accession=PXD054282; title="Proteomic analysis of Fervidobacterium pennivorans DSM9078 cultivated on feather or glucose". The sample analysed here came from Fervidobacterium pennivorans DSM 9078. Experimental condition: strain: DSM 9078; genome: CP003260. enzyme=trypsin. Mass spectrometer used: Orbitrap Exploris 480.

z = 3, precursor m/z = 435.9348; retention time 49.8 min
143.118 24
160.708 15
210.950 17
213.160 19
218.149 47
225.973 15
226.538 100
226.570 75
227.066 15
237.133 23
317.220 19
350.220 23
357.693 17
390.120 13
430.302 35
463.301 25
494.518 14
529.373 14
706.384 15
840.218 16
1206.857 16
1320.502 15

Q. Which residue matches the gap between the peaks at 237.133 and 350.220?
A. The gap equals 113.087 and corresponds to leucine or isoleucine (L/I), which has a residue mass of 113.084.

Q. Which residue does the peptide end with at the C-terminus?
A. Lysine, i.e. K.

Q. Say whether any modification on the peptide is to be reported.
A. The answer is no.

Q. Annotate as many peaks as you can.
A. 218.149 y2, 317.220 y3, 430.302 y4, 529.373 y5, 237.133 b2, 350.220 b3, 463.301 b4, 706.384 b6

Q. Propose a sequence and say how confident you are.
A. VHLIENAVLVAK
Est. probability: 0.99